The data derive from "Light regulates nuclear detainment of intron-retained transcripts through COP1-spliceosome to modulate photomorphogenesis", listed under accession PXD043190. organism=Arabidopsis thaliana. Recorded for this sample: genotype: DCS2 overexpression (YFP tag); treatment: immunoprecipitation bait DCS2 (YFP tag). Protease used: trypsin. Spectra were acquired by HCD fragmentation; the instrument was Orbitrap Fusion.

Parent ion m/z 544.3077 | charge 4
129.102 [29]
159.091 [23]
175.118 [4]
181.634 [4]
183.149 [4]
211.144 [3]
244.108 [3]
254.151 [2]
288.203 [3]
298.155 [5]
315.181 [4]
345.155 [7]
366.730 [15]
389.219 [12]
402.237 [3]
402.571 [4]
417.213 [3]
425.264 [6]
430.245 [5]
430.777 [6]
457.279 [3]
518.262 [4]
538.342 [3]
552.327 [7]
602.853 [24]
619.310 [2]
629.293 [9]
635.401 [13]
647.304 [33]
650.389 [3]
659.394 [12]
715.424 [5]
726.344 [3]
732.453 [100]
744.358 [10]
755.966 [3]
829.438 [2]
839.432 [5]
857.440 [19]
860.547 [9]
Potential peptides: {"GIT(-h2o)YTEPLLTGWKPPLHIR": "40%", "GITYT(-h2o)EPLLTGWKPPLHIR": "35%", "GITYTE(-h2o)PLLTGWKPPLHIR": "10%", "other": "15%"}
The site of the modification is ambiguous.
Organism: Arabidopsis thaliana
Observed mass: 2173.202 Da
Assigned peaks for the first candidate:
- 732.453: y6+
- 647.304: b6+
- 602.853: y10++
- 159.091: immonium W
- 857.440: b8+
- 366.730: y6++
- 635.401: y5+
- 659.394: y11++
- 389.219: a4+
- 744.358: b7+
- 860.547: y7+
- 629.293: b6-H2O+
- 552.327: y9++
- 345.155: int. TGW
- 425.264: y3+
- 430.777: y7++
- 839.432: b8-H2O+
- 715.424: y6-NH3+
- 315.181: int. WK
- 183.149: int. PL-CO
- 518.262: b5+
- 402.571: y10+++ isotope
- 175.118: y1+
- 244.108: int. GW
- 288.203: y2+
- 402.237: y10+++
- 650.389: y11-H2O++
- 417.213: b4+
- 538.342: y4+
- 726.344: b7-H2O+
- 211.144: int. PL
- 254.151: b3+
- 619.310: a6+